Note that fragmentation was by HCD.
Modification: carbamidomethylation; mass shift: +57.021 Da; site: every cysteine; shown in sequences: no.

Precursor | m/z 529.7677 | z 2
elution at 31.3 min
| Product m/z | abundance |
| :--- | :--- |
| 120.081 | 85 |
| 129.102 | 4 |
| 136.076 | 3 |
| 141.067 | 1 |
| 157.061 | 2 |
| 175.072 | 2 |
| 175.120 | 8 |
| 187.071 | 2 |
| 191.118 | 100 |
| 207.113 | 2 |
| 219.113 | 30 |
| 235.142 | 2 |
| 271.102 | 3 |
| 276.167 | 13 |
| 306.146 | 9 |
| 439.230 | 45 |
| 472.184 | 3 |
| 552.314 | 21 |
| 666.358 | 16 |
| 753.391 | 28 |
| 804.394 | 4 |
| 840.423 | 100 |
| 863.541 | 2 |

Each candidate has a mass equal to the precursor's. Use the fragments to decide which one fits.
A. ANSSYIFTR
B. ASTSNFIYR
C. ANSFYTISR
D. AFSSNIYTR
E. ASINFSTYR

D, AFSSNIYTR.

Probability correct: 99%
Labelled peaks: 120.081 F immonium, 136.076 Y immonium, 157.061 internal SS-H2O, 175.072 internal SS, 175.120 y1, 191.118 a2, 219.113 b2, 276.167 y2, 306.146 b3, 439.230 y3, 552.314 y4, 666.358 y5, 753.391 y6, 840.423 y7